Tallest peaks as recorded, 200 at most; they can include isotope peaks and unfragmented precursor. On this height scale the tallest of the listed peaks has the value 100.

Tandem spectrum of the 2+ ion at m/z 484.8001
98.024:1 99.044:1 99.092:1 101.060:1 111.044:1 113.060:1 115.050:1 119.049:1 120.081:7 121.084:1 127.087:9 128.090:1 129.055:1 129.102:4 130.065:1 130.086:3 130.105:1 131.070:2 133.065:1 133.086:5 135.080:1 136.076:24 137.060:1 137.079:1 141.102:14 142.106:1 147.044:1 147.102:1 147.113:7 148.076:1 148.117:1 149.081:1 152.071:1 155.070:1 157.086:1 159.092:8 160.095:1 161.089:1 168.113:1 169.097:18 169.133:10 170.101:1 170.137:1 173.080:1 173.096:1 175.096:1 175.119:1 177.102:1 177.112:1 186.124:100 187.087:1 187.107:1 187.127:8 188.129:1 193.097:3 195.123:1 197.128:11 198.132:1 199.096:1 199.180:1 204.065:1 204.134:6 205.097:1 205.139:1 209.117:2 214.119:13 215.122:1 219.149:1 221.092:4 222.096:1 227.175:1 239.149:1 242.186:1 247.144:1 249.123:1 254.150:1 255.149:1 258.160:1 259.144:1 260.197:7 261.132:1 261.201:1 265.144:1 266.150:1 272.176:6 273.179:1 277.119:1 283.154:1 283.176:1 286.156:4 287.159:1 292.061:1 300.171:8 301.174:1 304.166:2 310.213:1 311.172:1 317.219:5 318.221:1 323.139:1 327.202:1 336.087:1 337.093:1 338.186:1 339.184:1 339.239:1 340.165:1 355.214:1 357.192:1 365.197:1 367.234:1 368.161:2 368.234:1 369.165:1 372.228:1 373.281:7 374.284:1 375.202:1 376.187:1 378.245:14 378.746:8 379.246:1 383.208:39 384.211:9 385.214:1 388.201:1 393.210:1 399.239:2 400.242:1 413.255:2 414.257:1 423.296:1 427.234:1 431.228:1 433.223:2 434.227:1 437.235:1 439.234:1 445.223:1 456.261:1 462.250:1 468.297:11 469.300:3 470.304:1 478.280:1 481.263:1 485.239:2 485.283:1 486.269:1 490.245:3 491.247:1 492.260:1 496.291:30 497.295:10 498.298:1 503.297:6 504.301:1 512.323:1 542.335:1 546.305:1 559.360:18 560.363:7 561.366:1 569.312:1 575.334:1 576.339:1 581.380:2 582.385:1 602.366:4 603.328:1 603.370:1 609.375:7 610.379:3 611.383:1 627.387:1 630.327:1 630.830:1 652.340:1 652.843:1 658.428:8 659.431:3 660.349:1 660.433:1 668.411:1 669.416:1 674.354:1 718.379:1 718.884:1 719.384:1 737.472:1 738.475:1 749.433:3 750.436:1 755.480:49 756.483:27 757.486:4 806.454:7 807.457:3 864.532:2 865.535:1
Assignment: NVPVWIIK (99%)
Mods: none
Formula: C48H77N11O10
Theoretical neutral mass: 967.5855 Da
Explained intensity: 68%
Observed mass: 967.586 Da
Cleavage: one end was not made by the enzyme
Interpreted peaks: y1-H2O 129.102, y1-NH3 130.086, y1-H2O M+1 130.105, y1 147.113, y1 M+1 148.117, imm(W) 159.092, imm(W) M+1 160.095, int(VP-CO) 169.133, int(VP-CO) M+1 170.137, a2 186.124, a2 M+1 187.127, a2 M+2 188.129, int(VP) 197.128, int(VP) M+1 198.132, int(II-CO) 199.180, b2 214.119, b2 M+1 215.122, int(II) 227.175, y2-H2O 242.186, int(VW-CO) 258.160, y2 260.197, y2 M+1 261.201, int(WI-CO) 272.176, int(WI-CO) M+1 273.179, a3 283.176, int(VW) 286.156, int(VW) M+1 287.159, int(WI) 300.171, int(WI) M+1 301.174, b3 311.172, y3 373.281, y3 M+1 374.284, y6^2+ 378.245, y6^2+ M+1 378.746, y6^2+ M+2 379.246, int(PVW) 383.208, int(PVW) M+1 384.211, int(PVW) M+2 385.214, b4-NH3 393.210, int(VWI) 399.239, int(VWI) M+1 400.242, int(WII) 413.255, int(WII) M+1 414.257, int(PVWI) 496.291, int(PVWI) M+1 497.295, int(PVWI) M+2 498.298, int(VWII) 512.323, y4-NH3 542.335, y4 559.360, y4 M+1 560.363, y4 M+2 561.366, int(PVWII) 609.375, int(PVWII) M+1 610.379, int(PVWII) M+2 611.383, y5 658.428, y5 M+1 659.431, y5 M+2 660.433, y6 755.480, y6 M+1 756.483, y6 M+2 757.486

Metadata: Species sampled: Drosophila melanogaster. Enzymatic digestion was performed using trypsin. Measured on Orbitrap Eclipse (HCD).